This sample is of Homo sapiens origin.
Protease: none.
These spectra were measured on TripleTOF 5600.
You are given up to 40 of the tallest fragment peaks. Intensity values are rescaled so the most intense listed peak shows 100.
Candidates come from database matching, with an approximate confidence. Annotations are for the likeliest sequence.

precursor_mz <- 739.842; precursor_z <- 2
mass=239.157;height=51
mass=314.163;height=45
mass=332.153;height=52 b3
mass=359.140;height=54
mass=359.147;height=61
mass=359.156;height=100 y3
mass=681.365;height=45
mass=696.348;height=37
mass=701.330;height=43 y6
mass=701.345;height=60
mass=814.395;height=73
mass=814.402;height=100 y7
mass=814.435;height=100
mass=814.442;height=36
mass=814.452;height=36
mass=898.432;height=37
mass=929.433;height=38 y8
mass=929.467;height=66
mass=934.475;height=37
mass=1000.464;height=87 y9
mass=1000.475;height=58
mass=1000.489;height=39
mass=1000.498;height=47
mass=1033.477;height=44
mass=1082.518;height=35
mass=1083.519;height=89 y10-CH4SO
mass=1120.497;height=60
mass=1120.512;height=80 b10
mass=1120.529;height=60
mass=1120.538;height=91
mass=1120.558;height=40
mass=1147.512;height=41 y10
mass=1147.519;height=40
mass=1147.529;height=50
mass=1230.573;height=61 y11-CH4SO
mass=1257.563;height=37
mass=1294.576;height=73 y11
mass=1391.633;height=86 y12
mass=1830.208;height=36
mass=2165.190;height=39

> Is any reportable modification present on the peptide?
Yes, modified as follows: oxidation on M4.

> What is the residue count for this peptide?
13 residues.

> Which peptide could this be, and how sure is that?
SPFM[Oxidation]ADIRDAPQD [99%]